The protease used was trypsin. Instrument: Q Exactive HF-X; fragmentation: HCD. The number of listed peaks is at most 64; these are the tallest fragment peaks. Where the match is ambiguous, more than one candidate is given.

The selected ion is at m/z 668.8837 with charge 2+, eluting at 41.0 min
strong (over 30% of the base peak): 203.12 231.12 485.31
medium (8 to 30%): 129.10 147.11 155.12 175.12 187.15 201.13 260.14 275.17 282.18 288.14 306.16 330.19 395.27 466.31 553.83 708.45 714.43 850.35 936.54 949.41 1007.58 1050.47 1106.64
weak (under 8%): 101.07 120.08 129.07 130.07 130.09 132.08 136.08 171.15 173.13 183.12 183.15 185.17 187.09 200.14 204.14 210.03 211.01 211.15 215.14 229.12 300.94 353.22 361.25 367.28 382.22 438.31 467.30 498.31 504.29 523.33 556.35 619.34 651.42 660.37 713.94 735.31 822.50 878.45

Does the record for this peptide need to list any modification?
Negative.

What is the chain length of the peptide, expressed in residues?
Peptide length = 12 residues.

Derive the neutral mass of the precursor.
Subtract 1.00728 from the m/z and multiply the result by 2: 1335.753 Da.

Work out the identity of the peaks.
m/z 147.11: y1 +K
m/z 361.25: y3 +TL
m/z 498.31: y4 +H
m/z 708.45: y6 +PL
m/z 822.50: y7 +N
m/z 936.54: y8 +N
m/z 1007.58: y9 +A
m/z 504.29: y9^2
m/z 1106.64: y10 +V
m/z 553.83: y10^2
m/z 619.34: y11^2 +M
m/z 231.12: b2 +VM
m/z 330.19: b3 +V
m/z 129.10: y1-18
m/z 130.09: y1-17
m/z 203.12: a2
m/z 660.37: precursor-17^2

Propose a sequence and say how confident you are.
VMVANNPLHTLK
Confidence: 0.99
Close rivals: none close

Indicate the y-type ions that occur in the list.
y1, y3, y4, y6, y7, y8, y9, y10 and y11.

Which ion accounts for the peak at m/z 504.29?
The signal at m/z 504.29 is annotated y9^2: the last 9 residues (ANNPLHTLK), charge 2+.